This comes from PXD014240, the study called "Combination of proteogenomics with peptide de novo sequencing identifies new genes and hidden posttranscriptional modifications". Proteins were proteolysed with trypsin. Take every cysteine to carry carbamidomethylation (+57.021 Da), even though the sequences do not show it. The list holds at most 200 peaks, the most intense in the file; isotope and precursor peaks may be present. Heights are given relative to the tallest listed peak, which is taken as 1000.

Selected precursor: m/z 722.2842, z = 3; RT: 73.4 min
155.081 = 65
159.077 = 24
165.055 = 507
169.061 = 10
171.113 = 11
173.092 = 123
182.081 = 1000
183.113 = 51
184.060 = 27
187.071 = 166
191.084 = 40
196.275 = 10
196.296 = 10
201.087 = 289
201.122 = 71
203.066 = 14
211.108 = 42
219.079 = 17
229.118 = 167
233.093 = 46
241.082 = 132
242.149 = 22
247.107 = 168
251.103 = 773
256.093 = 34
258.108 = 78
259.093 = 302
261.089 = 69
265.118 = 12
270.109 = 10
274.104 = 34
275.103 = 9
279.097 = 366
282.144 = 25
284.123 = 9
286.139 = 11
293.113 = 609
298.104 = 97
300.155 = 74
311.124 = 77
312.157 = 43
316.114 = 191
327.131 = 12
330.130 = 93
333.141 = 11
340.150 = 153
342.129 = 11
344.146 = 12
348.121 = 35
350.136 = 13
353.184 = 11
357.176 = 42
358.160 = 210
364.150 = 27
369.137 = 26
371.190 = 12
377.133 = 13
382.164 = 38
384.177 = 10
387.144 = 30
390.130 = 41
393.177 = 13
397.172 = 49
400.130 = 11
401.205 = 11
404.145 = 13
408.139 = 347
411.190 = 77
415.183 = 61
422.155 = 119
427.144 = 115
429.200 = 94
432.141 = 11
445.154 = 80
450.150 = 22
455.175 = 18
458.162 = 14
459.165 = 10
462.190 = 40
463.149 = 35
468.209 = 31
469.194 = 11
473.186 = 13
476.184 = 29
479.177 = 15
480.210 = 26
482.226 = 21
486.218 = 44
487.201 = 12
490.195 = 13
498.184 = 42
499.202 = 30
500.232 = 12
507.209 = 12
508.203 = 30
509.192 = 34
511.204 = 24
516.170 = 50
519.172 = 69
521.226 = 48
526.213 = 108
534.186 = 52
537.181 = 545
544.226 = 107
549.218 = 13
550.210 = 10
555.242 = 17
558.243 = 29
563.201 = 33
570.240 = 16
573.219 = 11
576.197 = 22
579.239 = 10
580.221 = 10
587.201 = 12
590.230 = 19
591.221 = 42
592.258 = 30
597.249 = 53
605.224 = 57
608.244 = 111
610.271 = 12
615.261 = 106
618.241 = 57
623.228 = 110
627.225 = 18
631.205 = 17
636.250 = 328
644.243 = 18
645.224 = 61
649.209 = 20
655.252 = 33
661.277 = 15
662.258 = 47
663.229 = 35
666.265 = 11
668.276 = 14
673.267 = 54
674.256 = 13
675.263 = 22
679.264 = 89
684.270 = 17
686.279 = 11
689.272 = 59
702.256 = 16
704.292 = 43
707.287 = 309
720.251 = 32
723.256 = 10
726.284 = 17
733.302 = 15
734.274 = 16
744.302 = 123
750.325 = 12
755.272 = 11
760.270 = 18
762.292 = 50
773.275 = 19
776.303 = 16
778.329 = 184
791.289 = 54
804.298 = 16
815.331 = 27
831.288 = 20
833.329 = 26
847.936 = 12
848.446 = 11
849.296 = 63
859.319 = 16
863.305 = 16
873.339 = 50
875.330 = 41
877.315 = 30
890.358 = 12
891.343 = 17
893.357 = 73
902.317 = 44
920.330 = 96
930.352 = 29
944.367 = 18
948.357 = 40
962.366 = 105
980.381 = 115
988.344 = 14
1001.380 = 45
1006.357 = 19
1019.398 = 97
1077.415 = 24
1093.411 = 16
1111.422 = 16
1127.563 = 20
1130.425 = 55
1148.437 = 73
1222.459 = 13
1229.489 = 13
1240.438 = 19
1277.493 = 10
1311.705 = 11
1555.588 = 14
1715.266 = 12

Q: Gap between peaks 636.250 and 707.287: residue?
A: The spacing of 71.037 matches alanine (A), whose residue mass is 71.037.

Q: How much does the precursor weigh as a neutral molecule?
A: Evaluating 3 × (m/z − 1.00728) gives 2163.831 Da.

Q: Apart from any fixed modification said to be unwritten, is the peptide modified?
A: No, none to report.

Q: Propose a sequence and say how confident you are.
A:
1. DYEEVAADSMEGEEVEAEY - 99%

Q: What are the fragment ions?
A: [(159.077, "internal AD-CO"), (171.113, "internal VA"), (173.092, "internal EA-CO"), (182.081, "y1+"), (187.071, "internal AD"), (191.084, "internal SM-CO"), (201.087, "internal EA"), (201.122, "internal EV-CO"), (203.066, "internal DS"), (211.108, "internal EV-H2O"), (219.079, "internal SM"), (229.118, "internal EV"), (241.082, "internal EE-H2O"), (242.149, "internal VAA"), (251.103, "a2+"), (256.093, "internal ADS-H2O"), (258.108, "internal AAD"), (259.093, "internal EE"), (261.089, "b2-H2O+"), (274.104, "internal ADS"), (279.097, "b2+"), (282.144, "internal EVA-H2O"), (293.113, "y2-H2O+"), (298.104, "internal EGE-H2O"), (300.155, "internal EVA"), (311.124, "y2+"), (316.114, "internal EGE"), (330.130, "internal EAE"), (340.150, "internal EEV-H2O"), (348.121, "internal SME"), (357.176, "internal VAAD"), (358.160, "internal EEV"), (364.150, "y3-H2O+"), (371.190, "internal EVAA"), (382.164, "y3+"), (390.130, "b3-H2O+"), (404.145, "internal YEE-H2O"), (408.139, "b3+"), (415.183, "internal GEEV"), (422.155, "internal YEE"), (429.200, "internal EEVA"), (445.154, "internal EGEE"), (463.149, "internal DSME"), (487.201, "internal EEVE"), (511.204, "y4+"), (519.172, "b4-H2O+"), (521.226, "internal YEEV"), (537.181, "b4+"), (592.258, "y5-H2O+"), (610.271, "y5+"), (618.241, "b5-H2O+"), (636.250, "b5+"), (689.272, "b6-H2O+"), (707.287, "b6+"), (750.325, "a7+"), (778.329, "b7+"), (893.357, "b8+"), (962.366, "b9-H2O+"), (980.381, "b9+"), (1093.411, "b10-H2O+"), (1111.422, "b10+"), (1222.459, "b11-H2O+")]

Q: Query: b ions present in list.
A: b2, b3, b4, b5, b6, b7, b8, b9 and b10.

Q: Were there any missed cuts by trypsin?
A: Missed cleavages: none.

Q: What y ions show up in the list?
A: y1, y2, y3, y4 and y5.

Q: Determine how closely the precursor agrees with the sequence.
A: By calculation the m/z is 722.2844, which means an error of -0.3 ppm.